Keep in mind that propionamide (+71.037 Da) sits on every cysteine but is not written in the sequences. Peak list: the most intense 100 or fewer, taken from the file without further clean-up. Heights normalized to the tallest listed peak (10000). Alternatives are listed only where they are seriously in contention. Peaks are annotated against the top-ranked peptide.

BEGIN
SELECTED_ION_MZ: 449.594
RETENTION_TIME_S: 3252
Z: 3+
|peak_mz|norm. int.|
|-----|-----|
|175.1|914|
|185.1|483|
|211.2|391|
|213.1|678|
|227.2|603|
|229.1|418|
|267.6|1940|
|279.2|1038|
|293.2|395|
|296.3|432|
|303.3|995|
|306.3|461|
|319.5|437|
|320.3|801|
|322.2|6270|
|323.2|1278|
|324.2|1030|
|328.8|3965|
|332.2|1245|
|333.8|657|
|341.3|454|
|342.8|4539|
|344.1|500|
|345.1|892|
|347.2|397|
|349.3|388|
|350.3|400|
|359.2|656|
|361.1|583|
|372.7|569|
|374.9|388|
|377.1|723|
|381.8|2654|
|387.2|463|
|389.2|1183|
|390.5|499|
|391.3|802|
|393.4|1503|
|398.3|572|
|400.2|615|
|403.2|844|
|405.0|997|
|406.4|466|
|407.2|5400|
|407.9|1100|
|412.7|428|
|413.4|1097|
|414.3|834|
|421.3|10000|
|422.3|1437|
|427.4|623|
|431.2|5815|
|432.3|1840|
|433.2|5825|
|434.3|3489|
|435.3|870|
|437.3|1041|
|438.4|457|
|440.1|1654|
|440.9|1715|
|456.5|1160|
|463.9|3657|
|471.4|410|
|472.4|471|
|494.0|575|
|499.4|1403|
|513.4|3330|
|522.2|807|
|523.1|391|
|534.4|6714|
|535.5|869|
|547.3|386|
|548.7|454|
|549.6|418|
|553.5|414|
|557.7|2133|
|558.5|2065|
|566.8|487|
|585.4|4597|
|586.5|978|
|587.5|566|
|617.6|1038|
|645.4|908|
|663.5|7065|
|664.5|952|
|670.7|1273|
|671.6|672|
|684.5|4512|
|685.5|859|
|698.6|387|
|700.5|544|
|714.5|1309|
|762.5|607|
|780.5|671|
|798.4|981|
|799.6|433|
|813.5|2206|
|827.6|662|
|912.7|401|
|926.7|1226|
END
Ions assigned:
y1	175.1
y2	322.2
y3	421.3
y4	534.4
y5	663.5
y5(2+)	332.2
y6	762.5
y6(2+)	381.8
y7(2+)	431.2
y9(2+)	553.5
y10(2+)	617.6
b5	585.4
b5(2+)	293.2
b6	684.5
b6(2+)	342.8
b7	813.5
b7(2+)	407.2
b8	926.7
b8(2+)	463.9
b9(2+)	513.4
y5-H2O	645.4
y3+i	422.3
y4+i	535.5
b5+i	586.5
y5+i	664.5
b6+i	685.5
Peptide call: IKDEVVELVFR
Chance of being right: 99%
Chemical formula: C62H103N15O18 | Bond coverage: 9 of 10 | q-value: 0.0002 | Precursor neutral mass: 1345.760 Da | Order not fixed by the main ion series: D3-E4

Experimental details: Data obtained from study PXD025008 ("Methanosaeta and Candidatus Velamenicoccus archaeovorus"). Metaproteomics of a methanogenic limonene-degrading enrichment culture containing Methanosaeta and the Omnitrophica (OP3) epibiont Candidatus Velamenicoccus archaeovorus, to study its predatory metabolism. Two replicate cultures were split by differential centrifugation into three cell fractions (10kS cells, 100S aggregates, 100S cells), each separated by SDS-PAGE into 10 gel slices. Recorded for this sample: run type: fraction series; organism: Methanosaeta and Candidatus Velamenicoccus archaeovorus (enrichment culture); material: cells; medium: methanogenic medium with limonene as carbon source; extract: 10 000 S pellet (10kS cells); fraction: gel slice 02. Digestion protease: trypsin. Which instrument and fragmentation? LTQ Orbitrap Velos and CID. Fragment m/z values are accurate only to about 0.5.